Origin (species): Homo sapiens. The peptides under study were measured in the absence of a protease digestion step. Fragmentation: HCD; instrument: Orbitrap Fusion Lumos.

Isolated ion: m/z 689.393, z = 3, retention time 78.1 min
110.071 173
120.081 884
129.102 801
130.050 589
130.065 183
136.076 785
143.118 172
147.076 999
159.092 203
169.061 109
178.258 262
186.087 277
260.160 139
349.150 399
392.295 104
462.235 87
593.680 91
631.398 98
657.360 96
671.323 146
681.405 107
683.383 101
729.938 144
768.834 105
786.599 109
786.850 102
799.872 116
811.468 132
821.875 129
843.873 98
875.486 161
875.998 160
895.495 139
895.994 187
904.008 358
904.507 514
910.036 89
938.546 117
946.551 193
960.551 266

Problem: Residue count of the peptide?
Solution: The peptide is 17 residues long.

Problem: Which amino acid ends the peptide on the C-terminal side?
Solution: Q, that is, glutamine.

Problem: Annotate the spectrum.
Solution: 130.05 [y1-NH3], 136.08 [Y immonium], 147.08 [y1], 169.06 [b2-NH3], 186.09 [b2], 260.16 [y2], 349.15 [b3], 462.24 [b4], 683.38 [prec-H2O 3+], 729.94 [b12 2+], 811.47 [b13 2+], 875.49 [b14 2+], 895.50 [b15-NH3 2+], 895.99 [b15-NH3 2+ iso1], 904.01 [b15 2+], 904.51 [b15 2+ iso1], 960.55 [b16 2+]

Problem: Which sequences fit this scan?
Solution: ANYIKILRKMLNYQGLQ (confidence 99%)